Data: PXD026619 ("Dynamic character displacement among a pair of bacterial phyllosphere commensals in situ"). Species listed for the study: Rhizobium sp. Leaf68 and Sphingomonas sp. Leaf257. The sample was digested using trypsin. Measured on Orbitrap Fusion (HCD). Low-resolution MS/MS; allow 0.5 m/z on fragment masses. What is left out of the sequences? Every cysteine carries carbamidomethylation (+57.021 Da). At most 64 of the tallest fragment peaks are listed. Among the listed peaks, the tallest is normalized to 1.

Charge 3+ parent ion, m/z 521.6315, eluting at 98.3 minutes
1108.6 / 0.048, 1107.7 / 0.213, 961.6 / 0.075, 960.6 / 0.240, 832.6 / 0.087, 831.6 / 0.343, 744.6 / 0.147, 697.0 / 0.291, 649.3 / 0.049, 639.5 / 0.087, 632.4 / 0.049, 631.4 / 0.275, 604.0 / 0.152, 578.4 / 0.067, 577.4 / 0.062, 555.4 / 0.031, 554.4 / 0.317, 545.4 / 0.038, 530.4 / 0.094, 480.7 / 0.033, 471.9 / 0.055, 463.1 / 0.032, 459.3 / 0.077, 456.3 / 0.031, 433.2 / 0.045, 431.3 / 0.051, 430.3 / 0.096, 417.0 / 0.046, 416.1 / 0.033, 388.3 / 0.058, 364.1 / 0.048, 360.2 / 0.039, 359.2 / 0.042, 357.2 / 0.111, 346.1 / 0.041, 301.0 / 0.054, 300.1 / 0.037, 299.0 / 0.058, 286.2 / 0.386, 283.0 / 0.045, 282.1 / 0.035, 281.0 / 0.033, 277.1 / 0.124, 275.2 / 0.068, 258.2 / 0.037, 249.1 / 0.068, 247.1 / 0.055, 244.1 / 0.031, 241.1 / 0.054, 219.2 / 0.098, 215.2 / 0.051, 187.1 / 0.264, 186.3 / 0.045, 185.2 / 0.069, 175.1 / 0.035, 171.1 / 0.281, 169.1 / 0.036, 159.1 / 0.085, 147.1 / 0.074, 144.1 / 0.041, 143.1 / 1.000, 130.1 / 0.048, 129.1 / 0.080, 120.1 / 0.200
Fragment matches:
147.1,y1 +K
275.2,y2 +K
388.3,y3 +L
459.3,y4 +A
530.4,y5 +A
631.4,y6 +T
744.6,y7 +I
831.6,y8 +S
960.6,y9 +E
480.7,y9++
1107.7,y10 +F
554.4,y10++
604.0,y11++ +V
639.5,y12++ +A
697.0,y13++ +D
171.1,b2 +AV
286.2,b3 +D
357.2,b4 +A
456.3,b5 +V
129.1,y1-H2O
143.1,a2
120.1,imm. F
632.4,y6 isotope
832.6,y8 isotope
961.6,y9 isotope
1108.6,y10 isotope
Sequence: AVDAVFESITAALKK
Confidence: firm
Mods: none | Mass error: +0.7 ppm | Explained intensity: 69% | Bond coverage: 13 of 14 | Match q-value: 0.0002 | Residues whose order the peaks leave open: A1-V2